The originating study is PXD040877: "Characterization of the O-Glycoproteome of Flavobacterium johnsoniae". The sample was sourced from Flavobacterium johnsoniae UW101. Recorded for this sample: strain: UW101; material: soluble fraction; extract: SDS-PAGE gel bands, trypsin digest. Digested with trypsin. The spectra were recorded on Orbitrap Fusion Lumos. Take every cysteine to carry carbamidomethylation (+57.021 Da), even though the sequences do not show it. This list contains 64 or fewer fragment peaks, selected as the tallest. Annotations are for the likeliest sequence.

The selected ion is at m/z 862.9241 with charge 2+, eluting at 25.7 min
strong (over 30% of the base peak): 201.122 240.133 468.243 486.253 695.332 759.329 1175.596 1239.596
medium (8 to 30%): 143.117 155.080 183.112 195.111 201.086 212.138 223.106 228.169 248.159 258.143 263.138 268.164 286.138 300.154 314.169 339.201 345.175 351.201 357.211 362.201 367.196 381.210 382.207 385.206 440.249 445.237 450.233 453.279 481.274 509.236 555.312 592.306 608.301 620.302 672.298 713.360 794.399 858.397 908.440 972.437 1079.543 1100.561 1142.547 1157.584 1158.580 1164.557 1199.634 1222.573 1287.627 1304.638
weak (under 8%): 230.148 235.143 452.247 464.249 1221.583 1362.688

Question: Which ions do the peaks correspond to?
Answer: 248.159 is y2, 362.201 is y3, 509.236 is y4, 672.298 is y5, 759.329 is y6, 858.397 is y7, 972.437 is y8, 1142.547 is y10, 1239.596 is y11, 620.302 is y11^2, 357.211 is b3, 486.253 is b4, 230.148 is y2-H2O, 345.175 is y3-NH3, 445.237 is y4-CH4SO, 608.301 is y5-CH4SO, 695.332 is y6-CH4SO, 794.399 is y7-CH4SO, 908.440 is y8-CH4SO, 1175.596 is y11-CH4SO, 1221.583 is y11-H2O, 1222.573 is y11-NH3, 1304.638 is y12-CH4SO, 339.201 is b3-H2O, 468.243 is b4-H2O, 201.122 is a2, 268.164 is int(PGI), 382.207 is int(PGIN), 481.274 is int(PGINV)

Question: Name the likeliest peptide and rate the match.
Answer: EVKEPGINVSYM(+15.99)NTK
Estimated probability: 0.85
Other candidates: EKVEPGINVSYM(+15.99)NTK, 0.15
The peaks leave doubt about the order of one residue pair.

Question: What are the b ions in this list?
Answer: b3 and b4.